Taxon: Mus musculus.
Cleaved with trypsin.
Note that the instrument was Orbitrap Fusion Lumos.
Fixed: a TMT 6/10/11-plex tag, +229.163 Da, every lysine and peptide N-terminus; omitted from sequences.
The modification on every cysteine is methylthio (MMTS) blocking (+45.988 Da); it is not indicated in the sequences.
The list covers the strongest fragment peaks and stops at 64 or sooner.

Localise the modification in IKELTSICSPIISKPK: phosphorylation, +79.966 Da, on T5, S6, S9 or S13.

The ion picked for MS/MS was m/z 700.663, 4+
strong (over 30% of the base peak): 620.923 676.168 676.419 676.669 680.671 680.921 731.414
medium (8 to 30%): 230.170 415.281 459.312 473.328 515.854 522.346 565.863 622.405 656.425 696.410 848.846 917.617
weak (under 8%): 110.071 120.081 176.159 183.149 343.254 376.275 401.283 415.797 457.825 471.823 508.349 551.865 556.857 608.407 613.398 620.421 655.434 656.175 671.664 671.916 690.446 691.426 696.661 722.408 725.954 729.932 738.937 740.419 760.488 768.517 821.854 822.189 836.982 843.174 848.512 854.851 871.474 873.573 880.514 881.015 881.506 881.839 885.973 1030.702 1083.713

S9 carries the modification: IKELTSICS[Phospho]PIISKPK. S9 accounts for b6++ at 565.863 and b7++ at 622.405, which S6 cannot do. The ion evidence from b5++ at 522.346, b6++ at 565.863 and b7++ at 622.405 matches a modified S9 and not a modification on T5. The fragment evidence, y4++ at 459.312, y5++ at 515.854 and y7++ at 620.923, agrees with S9 but not with S13.

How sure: 0.98
Ions assigned: y1+ at 376.275, y2+ at 473.328, y3++ at 415.797, y4+ at 917.617, y4++ at 459.312, y5+ at 1030.702, y5++ at 515.854, y7++ at 620.923, b1+ at 343.254, b3++ at 415.281, b4++ at 471.823, b5++ at 522.346, b6++ at 565.863, b7++ at 622.405, y8-H3PO4++ at 655.434, y9-H3PO4++ at 729.932, y12-H3PO4++ at 880.514, b6-H2O++ at 556.857, b7-H2O++ at 613.398, b9-H3PO4++ at 731.414, precursor-H3PO4++++ at 676.168, precursor-NH3++++ at 696.410, internal-PIISK at 768.517, tag ion at 230.170, precursor-H3PO4++++ iso1 at 676.419, precursor-H3PO4++++ iso2 at 676.669, precursor-NH3++++ iso1 at 696.661, y12-H3PO4++ iso1 at 881.015